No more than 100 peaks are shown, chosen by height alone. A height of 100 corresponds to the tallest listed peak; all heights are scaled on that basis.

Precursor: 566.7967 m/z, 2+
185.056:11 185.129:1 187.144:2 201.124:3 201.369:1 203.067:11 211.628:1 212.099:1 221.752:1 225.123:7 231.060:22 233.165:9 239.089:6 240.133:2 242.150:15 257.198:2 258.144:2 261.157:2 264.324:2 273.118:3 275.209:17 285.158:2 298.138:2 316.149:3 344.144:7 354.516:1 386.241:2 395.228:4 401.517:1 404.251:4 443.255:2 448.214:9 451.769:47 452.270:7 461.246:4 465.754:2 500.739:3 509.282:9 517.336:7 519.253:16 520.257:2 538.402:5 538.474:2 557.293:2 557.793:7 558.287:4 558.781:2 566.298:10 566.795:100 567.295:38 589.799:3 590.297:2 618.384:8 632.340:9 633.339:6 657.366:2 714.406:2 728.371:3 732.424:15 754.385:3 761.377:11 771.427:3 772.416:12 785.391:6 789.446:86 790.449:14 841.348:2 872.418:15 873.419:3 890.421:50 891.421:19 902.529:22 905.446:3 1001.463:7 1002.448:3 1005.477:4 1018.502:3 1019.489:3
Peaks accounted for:
y2	275.209
y3	404.251
y4	517.336
y5	618.384
y6	732.424
y7	789.446
y7++	395.228
y8	902.529
y8++	451.769
y9++	509.282
b2	231.060
b3	344.144
y2-H2O	257.198
y3-H2O	386.241
y6-H2O	714.406
y7-H2O	771.427
y7-NH3	772.416
y8-NH3++	443.255
b8-NH3	841.348
a2	203.067
a3	316.149
precursor-H2O++	557.793
precursor-NH3++	558.287
precursor++	566.795
internal EK-H2O	240.133
internal EK	258.144
internal GNT	273.118
internal LGN	285.158
y8++ isotope	452.270
precursor++ isotope	567.295
y7 isotope	790.449
Putative peptide: DDLGNTLEKK (0.99)
Molecular formula: C47H81N13O19
Precursor error: +1.5 ppm
Measured neutral mass: 1131.579 Da
Order not shown by the fragments: none

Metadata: The sample analysed here came from Homo sapiens. Conditions of this sample: material: exosomes (extracellular vesicles) from AML blasts; clinical group: acute myeloid leukemia; method: LC-MS/MS, Q Exactive. Peptide fragmentation: HCD.